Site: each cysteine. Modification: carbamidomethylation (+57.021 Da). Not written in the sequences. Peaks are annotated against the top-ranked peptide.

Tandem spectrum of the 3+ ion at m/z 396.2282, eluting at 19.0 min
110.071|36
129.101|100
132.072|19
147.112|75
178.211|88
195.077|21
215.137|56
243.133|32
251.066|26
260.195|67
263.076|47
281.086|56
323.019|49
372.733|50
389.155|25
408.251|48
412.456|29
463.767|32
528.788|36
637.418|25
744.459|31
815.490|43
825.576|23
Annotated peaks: {"147.112": "y1 +K", "260.195": "y2 +L", "744.459": "y7", "372.733": "y7++", "815.490": "y8 +A", "408.251": "y8++", "243.133": "b2 +LE", "129.101": "y1-H2O", "463.767": "y9-H2O++", "215.137": "a2"}
Top candidate: LEEAGAKVELK (confidence 85%); something unlisted (confidence 15%)
Modified residues: none | Calculated mass: 1185.6605 Da | Error: +1.9 ppm | Share of listed intensity explained: 53% | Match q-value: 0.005 | Order taken from the database: L1-E2, G5-E9

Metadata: Proteins were cut into peptides with trypsin. Instrument: Orbitrap Fusion Lumos (fragmentation by HCD).